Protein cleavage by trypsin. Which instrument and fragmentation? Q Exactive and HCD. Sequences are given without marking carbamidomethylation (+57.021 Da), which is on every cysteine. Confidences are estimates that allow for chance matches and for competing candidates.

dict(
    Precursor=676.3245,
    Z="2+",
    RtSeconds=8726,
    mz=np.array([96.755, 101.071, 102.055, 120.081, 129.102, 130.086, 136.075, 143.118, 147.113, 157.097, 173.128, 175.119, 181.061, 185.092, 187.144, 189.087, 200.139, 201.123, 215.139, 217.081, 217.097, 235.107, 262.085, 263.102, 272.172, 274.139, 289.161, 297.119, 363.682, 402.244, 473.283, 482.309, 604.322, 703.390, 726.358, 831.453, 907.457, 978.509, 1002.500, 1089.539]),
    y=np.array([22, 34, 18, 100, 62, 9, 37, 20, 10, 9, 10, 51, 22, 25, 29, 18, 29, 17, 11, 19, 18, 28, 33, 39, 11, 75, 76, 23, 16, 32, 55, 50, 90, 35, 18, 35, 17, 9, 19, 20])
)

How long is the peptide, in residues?
Length: 13 residues.

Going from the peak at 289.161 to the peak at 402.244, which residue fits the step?
Measured gap 113.083 versus residue mass 113.084: a match to leucine or isoleucine (L/I).

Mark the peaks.
- y1 +R, 175.119
- y3 +GG, 289.161
- y4 +I, 402.244
- y5 +A, 473.283
- y6 +M, 604.322
- y7 +V, 703.390
- y8 +Q, 831.453
- y10 +GN, 1002.500
- y11 +S, 1089.539
- b2 +FD, 263.102
- a2, 235.107
- Q immonium, 101.071
- F immonium, 120.081

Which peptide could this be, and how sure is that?
FDSGNQVMAIGGR
Assignment confidence: 99%

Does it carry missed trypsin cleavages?
None were missed.

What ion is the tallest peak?
What appears at m/z 120.081 is F immonium, namely the immonium ion of phenylalanine.

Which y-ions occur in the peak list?
y1, y3, y4, y5, y6, y7, y8, y10 and y11.